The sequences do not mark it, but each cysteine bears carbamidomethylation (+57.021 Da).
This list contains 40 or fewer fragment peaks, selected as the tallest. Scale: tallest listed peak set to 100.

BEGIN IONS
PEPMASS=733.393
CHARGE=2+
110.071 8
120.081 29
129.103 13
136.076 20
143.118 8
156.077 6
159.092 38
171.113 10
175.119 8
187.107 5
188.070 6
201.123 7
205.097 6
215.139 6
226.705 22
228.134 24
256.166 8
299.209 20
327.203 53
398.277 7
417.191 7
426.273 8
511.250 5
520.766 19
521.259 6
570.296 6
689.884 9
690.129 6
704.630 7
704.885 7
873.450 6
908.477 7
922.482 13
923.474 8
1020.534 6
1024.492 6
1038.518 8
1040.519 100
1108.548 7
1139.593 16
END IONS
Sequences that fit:
#1 AVGVVPQDAVLFHN (prob. 80%)
Observed mass: 1464.771 Da
Ions assigned: 110.071: imm. H | 120.081: imm. F | 143.118: a2 | 171.113: b2 | 228.134: b3 | 256.166: VGV internal | 299.209: a4 | 327.203: b4 | 398.277: a5 | 417.191: y3 | 426.273: b5 | 511.250: PQDAV internal | 520.766: y9^2 | 570.296: y10^2 | 1040.519: y9 | 1139.593: y10

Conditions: organism=Homo sapiens. The sample: material: cell lysate immunoprecipitate; genotype: USP20-Flag overexpression; treatment: control IgG pull-down. Peptides were produced with trypsin as the protease. Data acquired on Orbitrap Exploris 480. Where isotope peaks gave a fragment's charge, it was converted to its singly charged m/z.